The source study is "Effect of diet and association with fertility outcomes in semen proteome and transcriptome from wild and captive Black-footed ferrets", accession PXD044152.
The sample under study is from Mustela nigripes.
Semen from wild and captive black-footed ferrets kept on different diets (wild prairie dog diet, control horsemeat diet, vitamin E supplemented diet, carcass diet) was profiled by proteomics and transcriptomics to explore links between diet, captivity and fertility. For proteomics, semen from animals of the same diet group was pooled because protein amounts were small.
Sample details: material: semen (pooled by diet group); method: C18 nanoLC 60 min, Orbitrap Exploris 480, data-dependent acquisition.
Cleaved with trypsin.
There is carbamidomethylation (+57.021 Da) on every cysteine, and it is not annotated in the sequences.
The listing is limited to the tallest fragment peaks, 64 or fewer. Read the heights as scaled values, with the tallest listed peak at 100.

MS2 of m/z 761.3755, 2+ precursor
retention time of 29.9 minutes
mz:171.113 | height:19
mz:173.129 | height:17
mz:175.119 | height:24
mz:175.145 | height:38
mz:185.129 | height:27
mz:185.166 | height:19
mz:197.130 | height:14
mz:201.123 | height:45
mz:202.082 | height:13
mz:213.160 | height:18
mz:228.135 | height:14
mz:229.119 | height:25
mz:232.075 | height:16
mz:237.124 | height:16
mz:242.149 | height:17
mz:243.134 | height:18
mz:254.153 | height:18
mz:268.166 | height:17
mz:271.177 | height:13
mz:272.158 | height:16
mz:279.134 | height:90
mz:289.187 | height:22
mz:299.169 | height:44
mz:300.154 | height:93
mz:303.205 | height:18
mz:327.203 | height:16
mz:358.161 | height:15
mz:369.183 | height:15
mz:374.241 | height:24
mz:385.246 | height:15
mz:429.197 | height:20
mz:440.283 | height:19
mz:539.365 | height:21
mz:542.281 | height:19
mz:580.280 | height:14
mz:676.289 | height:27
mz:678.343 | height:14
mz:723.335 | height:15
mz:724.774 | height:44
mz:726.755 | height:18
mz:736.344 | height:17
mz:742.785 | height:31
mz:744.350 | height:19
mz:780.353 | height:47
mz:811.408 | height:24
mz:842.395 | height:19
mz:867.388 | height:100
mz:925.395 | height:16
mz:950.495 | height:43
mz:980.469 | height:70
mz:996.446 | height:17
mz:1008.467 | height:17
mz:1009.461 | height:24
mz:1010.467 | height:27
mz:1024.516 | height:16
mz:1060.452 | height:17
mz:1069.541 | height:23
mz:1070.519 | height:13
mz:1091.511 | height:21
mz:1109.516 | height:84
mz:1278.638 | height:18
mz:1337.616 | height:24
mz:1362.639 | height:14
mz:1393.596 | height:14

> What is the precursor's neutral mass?
M = (m/z − 1.00728) × 2 = 1520.736 Da.

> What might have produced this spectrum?
ALDIELSGSCSIEK, probability 99%

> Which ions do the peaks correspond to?
y6 = 723.335 | y7 = 780.353 | y8 = 867.388 | y9 = 980.469 | y10 = 1109.516 | y12 = 1337.616 | b2 = 185.129 | b3 = 300.154 | b5 = 542.281 | y10-H2O = 1091.511 | a3 = 272.158 | int. DIE = 358.161